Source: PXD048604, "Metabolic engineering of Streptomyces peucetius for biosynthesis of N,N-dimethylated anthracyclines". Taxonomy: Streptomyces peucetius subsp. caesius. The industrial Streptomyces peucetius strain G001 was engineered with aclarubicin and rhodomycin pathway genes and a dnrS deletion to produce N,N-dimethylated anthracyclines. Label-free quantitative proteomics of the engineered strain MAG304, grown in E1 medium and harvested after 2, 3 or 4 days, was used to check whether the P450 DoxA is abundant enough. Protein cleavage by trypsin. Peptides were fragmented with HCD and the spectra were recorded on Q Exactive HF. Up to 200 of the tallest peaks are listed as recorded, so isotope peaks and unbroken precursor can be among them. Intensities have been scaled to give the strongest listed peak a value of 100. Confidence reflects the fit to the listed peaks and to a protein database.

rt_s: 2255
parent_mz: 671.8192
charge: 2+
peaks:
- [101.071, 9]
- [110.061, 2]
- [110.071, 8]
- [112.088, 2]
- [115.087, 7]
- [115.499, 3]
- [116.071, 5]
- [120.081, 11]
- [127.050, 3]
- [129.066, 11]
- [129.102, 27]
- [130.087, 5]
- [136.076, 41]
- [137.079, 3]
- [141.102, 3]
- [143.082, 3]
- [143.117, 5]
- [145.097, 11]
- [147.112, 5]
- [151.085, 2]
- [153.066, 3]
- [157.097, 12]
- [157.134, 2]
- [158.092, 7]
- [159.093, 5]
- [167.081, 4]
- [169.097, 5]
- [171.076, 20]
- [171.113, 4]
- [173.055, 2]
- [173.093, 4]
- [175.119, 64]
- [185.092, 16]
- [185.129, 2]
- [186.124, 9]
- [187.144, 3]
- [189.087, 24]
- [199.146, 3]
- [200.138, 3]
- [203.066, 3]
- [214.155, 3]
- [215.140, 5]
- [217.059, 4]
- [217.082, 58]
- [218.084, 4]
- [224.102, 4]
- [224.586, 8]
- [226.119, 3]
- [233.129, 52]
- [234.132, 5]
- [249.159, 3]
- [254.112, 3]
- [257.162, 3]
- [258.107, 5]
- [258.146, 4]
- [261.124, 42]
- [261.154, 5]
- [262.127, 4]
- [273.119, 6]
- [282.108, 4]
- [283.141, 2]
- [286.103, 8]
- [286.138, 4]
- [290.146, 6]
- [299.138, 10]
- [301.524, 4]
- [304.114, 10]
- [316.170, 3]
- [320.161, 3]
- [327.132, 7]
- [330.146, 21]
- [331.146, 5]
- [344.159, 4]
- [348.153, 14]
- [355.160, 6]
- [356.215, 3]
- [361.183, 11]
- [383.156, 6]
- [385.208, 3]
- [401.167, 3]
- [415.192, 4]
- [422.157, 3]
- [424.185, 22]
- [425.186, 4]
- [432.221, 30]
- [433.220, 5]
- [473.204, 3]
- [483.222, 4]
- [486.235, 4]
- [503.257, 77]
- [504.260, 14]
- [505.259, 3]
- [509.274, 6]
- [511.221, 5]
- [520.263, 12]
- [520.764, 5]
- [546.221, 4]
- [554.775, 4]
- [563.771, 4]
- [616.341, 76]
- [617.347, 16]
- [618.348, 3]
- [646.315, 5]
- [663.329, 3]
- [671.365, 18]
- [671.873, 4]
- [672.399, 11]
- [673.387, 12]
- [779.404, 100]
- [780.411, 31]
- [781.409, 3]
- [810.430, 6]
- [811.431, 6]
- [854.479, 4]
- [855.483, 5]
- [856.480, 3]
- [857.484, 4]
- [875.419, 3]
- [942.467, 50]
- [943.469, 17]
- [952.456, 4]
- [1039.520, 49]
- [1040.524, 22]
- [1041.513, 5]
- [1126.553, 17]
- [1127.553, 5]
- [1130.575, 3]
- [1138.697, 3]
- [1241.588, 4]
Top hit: TDSPYYLAAADR
Estimated probability: 99%
Modifications: none; Precursor mass error: +2.8 ppm
Fragment matches: 779.404 -> y7; 503.257 -> y5; 616.341 -> y6; 175.119 -> y1; 217.082 -> b2; 233.129 -> int. PY-CO; 942.467 -> y8; 1039.520 -> y9; 261.124 -> int. PY; 136.076 -> immonium Y; 780.411 -> y7 13C; 432.221 -> y4; 189.087 -> a2; 424.185 -> int. PYY; 1040.524 -> y9 13C; 330.146 -> int. SPY-H2O; 1126.553 -> y10; 943.469 -> y8 13C; 185.092 -> int. SP; 617.347 -> y6 13C; 504.260 -> y5 13C; 348.153 -> int. SPY; 520.263 -> y9++; 157.097 -> int. SP-CO; 361.183 -> y3; 299.138 -> int. YY-CO; 304.114 -> b3; 286.103 -> b3-H2O; 115.087 -> int. AA-CO; 327.132 -> int. YY; 158.092 -> y1-NH3; 273.119 -> y2-NH3; 290.146 -> y2; 383.156 -> b4-H2O; 258.107 -> int. AAD; 234.132 -> int. PY-CO 13C; 520.764 -> y9++ 13C; 1127.553 -> y10 13C; 511.221 -> int. SPYY; 433.220 -> y4 13C; 331.146 -> int. SPY-H2O 13C; 262.127 -> int. PY 13C; 554.775 -> y10-H2O++; 218.084 -> b2 13C; 167.081 -> int. SP-H2O; 546.221 -> b5-H2O; 415.192 -> y4-NH3; 486.235 -> y5-NH3; 344.159 -> y3-NH3; 1241.588 -> y11; 425.186 -> int. PYY 13C; 781.409 -> y7 13C2; 401.167 -> b4; 137.079 -> immonium Y 13C; 618.348 -> y6 13C2; 143.082 -> int. AA; 203.066 -> int. DS; 505.259 -> y5 13C2; 185.129 -> int. LA; 157.134 -> int. LA-CO; 112.088 -> immonium R-NH3